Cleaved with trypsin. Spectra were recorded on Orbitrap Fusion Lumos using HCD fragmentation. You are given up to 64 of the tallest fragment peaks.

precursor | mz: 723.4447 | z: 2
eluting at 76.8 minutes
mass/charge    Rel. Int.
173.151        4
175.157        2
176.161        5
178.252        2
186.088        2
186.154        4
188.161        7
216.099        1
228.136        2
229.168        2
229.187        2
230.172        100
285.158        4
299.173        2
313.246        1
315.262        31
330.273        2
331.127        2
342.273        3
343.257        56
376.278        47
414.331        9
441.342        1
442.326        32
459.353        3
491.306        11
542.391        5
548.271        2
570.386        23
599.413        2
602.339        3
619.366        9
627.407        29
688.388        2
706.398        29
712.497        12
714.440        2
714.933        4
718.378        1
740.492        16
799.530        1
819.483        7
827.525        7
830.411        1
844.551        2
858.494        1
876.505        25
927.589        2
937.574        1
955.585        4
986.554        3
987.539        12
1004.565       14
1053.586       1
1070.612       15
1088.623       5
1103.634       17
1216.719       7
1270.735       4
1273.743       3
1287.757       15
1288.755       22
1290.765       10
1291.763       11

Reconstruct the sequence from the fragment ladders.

The precursor at m/z 723.4447, charge 2+, has a neutral mass of 1444.875 Da.

y series, C-terminal end first, starting from the mass of water plus a proton (19.018):
y1 376.278: +357.260 = K(+229.16)
y2 491.306: +115.028 = D
y3 619.366: +128.060 = Q
y4 706.398: +87.032 = S
y5 819.483: +113.085 = L/I
y6 876.505: +57.022 = G
y7 1004.565: +128.060 = Q
y8 1103.634: +99.069 = V
How far from the last y ion to MH+? 342.25 = L/I with the terminal +229.16

The b series is read from the N-terminus and starts from a proton (1.007):
b1 343.257: +342.250 = L/I with the terminal +229.16
b2 442.326: +99.069 = V
b3 570.386: +128.060 = Q
b4 627.407: +57.021 = G
b5 740.492: +113.085 = L/I
b6 827.525: +87.033 = S
b7 955.585: +128.060 = Q
b8 1070.612: +115.027 = D
Last b ion to whole peptide (MH+, less water): 357.26 = K(+229.16)

The peptide (+229.16)-LVQGISQDK(+229.16) is the match, with a theoretical mass of 1444.866 Da. Caveat: nothing in these steps tells L from I.

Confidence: firm
Labelled peaks:
186.088,internal QG
216.099,internal SQ
228.136,internal VQ
230.172,intact tag
285.158,internal VQG
299.173,internal QGI
315.262,a1
331.127,internal SQD
343.257,b1
376.278,y1
414.331,a2
442.326,b2
491.306,y2
542.391,a3
570.386,b3
599.413,a4
602.339,y3-NH3
619.366,y3
627.407,b4
688.388,y4-H2O
706.398,y4
712.497,a5
714.440,p-H2O++
714.933,p-NH3++
740.492,b5
799.530,a6
819.483,y5
827.525,b6
858.494,y6-H2O
876.505,y6
927.589,a7
937.574,b7-H2O
955.585,b7
986.554,y7-H2O
987.539,y7-NH3
1004.565,y7
1053.586,b8-NH3
1070.612,b8
1103.634,y8